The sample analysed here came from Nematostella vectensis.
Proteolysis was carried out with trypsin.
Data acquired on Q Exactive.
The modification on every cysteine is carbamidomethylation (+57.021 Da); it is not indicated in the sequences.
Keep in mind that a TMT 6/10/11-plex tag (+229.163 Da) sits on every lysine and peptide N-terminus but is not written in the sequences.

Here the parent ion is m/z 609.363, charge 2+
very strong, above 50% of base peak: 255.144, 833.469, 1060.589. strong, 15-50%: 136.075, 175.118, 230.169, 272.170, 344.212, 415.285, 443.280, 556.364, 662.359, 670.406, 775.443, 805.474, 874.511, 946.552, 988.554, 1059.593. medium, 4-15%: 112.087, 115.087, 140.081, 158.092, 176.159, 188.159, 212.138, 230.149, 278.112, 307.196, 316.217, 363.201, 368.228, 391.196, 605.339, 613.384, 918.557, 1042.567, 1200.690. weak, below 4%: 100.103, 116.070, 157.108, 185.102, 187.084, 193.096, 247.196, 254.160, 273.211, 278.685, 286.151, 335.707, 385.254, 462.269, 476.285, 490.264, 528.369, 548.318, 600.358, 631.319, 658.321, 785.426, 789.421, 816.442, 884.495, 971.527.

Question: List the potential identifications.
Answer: NVIGGYIPR
Confidence: near certain

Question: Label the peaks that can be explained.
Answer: [(175.118, "y1"), (272.170, "y2"), (385.254, "y3"), (548.318, "y4"), (605.339, "y5"), (662.359, "y6"), (775.443, "y7"), (874.511, "y8"), (344.212, "b1"), (443.280, "b2"), (556.364, "b3"), (613.384, "b4"), (670.406, "b5"), (833.469, "b6"), (946.552, "b7"), (157.108, "y1-H2O"), (158.092, "y1-NH3"), (254.160, "y2-H2O"), (255.144, "y2-NH3"), (368.228, "y3-NH3"), (816.442, "b6-NH3"), (316.217, "a1"), (415.285, "a2"), (528.369, "a3"), (805.474, "a6"), (918.557, "a7"), (600.358, "precursor-H2O 2+"), (278.112, "int(GGY)"), (391.196, "int(IGGY)"), (112.087, "imm(R-NH3)"), (136.075, "imm(Y)"), (230.169, "intact tag")]

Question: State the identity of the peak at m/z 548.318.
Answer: Peak m/z 548.318 -> y4: the last 4 residues (YIPR), charge 1+.

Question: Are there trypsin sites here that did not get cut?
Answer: It has none.

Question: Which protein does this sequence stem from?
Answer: Thyroglobulin type-1 domain-containing protein (NEMVEDRAFT_v1g107566, A7S7C0), residues 16 to 24.